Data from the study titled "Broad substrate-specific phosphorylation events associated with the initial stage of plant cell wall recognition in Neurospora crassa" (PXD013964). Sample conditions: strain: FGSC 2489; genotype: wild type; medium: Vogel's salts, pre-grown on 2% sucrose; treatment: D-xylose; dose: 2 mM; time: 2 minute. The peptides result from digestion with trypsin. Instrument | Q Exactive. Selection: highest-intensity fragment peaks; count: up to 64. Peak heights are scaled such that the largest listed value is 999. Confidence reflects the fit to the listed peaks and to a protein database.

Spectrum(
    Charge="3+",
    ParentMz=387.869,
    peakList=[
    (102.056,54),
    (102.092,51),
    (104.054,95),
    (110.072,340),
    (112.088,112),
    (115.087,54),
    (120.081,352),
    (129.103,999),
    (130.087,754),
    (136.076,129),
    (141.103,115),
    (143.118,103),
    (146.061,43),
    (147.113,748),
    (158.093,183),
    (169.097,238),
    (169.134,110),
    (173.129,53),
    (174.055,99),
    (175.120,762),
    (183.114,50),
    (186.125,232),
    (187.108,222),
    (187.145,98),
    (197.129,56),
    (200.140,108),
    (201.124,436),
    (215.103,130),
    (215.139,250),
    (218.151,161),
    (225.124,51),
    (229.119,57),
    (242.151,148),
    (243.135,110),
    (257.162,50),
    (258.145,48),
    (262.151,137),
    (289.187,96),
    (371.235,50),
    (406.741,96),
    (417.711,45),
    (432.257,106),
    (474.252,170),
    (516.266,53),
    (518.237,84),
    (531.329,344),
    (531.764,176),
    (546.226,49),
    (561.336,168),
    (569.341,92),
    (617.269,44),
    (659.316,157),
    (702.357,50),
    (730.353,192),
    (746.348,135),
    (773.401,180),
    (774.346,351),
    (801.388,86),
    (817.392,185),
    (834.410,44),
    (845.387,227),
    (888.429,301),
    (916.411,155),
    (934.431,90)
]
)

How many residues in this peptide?
The peptide is 10 residues long.

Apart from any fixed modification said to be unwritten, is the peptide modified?
The answer is no.

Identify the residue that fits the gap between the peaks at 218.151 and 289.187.
A gap of 71.036 fits alanine (A), residue mass 71.037.

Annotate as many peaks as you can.
102.06 imm E
104.05 imm M
112.09 imm R-NH3
129.10 y1-H2O+
130.09 y1-NH3+
147.11 y1+
187.11 a2+
200.14 y2-H2O+
201.12 y2-NH3+
215.10 b2+
218.15 y2+
289.19 y3+
417.71 y7++
474.25 y8++
531.76 y9++
817.39 y7-NH3+
834.41 y7+

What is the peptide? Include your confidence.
{"VDLMREEAAK": "99%"}